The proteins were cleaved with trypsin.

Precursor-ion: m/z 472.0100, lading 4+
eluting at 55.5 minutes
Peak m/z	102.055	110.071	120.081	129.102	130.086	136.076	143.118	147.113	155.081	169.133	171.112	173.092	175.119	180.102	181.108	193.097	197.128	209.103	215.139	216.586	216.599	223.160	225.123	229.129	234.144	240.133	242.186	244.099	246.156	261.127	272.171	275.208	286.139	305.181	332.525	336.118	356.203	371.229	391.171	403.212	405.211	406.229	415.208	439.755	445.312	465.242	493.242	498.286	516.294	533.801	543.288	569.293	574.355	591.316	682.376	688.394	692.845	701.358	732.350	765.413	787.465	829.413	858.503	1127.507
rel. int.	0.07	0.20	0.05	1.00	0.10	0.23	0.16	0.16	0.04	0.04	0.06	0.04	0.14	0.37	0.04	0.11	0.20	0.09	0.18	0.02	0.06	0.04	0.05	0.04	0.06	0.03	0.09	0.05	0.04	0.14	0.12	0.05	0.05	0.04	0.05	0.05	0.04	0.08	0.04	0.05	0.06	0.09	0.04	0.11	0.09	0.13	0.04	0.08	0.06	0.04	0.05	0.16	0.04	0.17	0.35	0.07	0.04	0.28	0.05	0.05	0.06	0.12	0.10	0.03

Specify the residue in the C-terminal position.
Lysine [K].

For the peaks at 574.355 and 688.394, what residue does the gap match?
Peak-to-peak difference 114.039; matches asparagine (N), residue mass 114.043.

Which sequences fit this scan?
- LKELGYDAHAVNEGLKK | 99%

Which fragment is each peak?
y1-H2O	129.102
y13++	701.358
Y immonium	136.076
H immonium	110.071
y11++	591.316
y1	147.113
y1-NH3	130.086
y8	858.503
b2	242.186
y4	445.312
b3	371.229
y9++	498.286
E immonium	102.055
y6	688.394
y7	787.465
b4-NH3++	234.144
y2	275.208
y9+++	332.525
internal GYD	336.118
y10++	533.801
y4++	223.160
y13-NH3++	692.845
y10+++	356.203
y5	574.355

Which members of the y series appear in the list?
y1, y2, y4, y5, y6, y7, y8, y9, y10, y11 and y13.

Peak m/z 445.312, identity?
m/z: 445.312 | Ion: y4 | Description: the last 4 residues (GLKK), charge 1+

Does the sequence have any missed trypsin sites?
It contains 2, located after K2 and K16.

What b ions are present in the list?
b2 and b3.